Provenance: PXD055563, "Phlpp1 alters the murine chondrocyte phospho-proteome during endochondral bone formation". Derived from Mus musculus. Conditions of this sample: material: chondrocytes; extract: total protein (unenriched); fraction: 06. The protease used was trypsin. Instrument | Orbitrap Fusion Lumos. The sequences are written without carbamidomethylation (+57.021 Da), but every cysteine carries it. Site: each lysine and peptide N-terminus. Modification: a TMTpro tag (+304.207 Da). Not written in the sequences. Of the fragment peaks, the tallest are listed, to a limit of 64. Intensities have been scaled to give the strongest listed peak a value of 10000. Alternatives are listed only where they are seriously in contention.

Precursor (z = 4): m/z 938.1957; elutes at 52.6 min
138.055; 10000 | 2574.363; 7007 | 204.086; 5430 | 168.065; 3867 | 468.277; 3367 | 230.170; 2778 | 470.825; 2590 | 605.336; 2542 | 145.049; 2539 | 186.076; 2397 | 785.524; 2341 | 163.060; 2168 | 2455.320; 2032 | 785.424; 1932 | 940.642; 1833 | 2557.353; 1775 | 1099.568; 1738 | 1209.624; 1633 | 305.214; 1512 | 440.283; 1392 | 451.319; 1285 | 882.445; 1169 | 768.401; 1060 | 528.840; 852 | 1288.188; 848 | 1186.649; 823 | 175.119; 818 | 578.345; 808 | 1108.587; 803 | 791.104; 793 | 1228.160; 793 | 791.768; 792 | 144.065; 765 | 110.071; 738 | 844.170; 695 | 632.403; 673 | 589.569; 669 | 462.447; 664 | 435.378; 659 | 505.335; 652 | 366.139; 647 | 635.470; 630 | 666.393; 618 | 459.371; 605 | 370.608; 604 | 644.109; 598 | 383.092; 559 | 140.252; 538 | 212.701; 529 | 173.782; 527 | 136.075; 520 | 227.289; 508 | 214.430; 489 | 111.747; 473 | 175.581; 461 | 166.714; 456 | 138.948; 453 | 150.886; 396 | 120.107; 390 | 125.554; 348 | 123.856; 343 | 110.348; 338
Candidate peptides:
* YHYN(+1378.48)GTFEDGKK (prob. 90%)
PTMs: an N-glycan of composition HexNAc2Hex6 on N4
Mass error: -0.3 ppm
Protein's organism: Mus musculus
Neutral mass: 3748.754 Da
Order not fixed by the main ion series: G5-T6, F7-D9, G10-K11
Annotation:
451.319 → y1
940.642 → y3
470.825 → y3(2+)
666.393 → y6(2+)
468.277 → b1
605.336 → b2
768.401 → b3
882.445 → b4
440.283 → a1
138.055 → oxonium HexNAc fragment
144.065 → oxonium HexNAc fragment
168.065 → oxonium HexNAc-2H2O
186.076 → oxonium HexNAc-H2O
204.086 → oxonium HexNAc
366.139 → oxonium HexHexNAc
791.104 → Y0(3+)
2574.363 → Y1
110.071 → immonium H
136.075 → immonium Y
305.214 → intact tag